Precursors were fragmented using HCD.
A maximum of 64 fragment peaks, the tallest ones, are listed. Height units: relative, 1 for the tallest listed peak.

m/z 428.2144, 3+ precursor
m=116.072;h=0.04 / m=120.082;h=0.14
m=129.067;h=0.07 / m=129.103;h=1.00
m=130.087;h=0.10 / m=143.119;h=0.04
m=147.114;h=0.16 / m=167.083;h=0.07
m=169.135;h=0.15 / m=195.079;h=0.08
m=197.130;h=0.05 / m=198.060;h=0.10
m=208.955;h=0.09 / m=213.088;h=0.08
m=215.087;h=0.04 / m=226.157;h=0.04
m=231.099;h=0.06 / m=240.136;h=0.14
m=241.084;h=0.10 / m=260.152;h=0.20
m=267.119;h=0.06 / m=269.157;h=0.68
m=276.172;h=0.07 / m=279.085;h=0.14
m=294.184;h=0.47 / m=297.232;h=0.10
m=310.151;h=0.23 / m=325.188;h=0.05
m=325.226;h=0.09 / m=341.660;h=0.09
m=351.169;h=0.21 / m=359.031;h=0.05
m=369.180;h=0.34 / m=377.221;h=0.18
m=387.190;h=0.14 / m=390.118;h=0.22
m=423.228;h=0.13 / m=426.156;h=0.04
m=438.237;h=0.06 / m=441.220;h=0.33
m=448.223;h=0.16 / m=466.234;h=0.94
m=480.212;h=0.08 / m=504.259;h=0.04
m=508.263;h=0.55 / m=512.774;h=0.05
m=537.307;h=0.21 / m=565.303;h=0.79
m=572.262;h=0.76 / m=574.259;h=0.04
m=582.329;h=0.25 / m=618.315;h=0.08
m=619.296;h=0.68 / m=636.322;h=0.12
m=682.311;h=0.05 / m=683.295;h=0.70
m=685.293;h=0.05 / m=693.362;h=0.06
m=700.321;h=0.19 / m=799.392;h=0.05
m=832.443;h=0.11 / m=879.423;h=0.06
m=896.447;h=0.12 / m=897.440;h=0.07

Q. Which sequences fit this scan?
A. EEKPVQMM[+15.9949]FK - 0.98

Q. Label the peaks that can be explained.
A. {"y1-H2O+": 129.103, "b4-H2O+": 466.234, "b5-H2O+": 565.303, "y4+": 572.262, "y5-NH3+": 683.295, "y4-CH4SO+": 508.263, "y2+": 294.184, "b3-H2O+": 369.180, "y3+": 441.220, "y5+": 700.321, "y3-CH4SO+": 377.221, "y1+": 147.114, "int. PV-CO": 169.135, "b3+": 387.190, "imm(F)": 120.082, "int. MM[+15.9949]": 279.085, "y5-CH4SO+": 636.322, "y7+": 896.447, "y7-CH4SO+": 832.443, "b2-H2O+": 241.084, "y1-NH3+": 130.087, "int. KPV": 325.226, "y2-H2O+": 276.172, "a2+": 231.099, "y7-NH3+": 879.423, "b6-H2O+": 693.362, "int. PV": 197.130, "y8++": 512.774, "int. PVQ": 325.188, "y6+": 799.392, "int. KP": 226.157, "int. MM[+15.9949]F": 426.156, "y8-NH3++": 504.259}

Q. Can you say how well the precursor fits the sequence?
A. The error is +9.1 ppm relative to the theoretical m/z of 428.2105.

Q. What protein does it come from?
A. Serpin B6 (SERPINB6, P35237), residues 193 to 202.

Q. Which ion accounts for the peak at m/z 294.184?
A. Ion: y2+. m/z: 294.184. Corresponds to the last 2 residues (FK), charge 1+.

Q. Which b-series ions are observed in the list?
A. b3.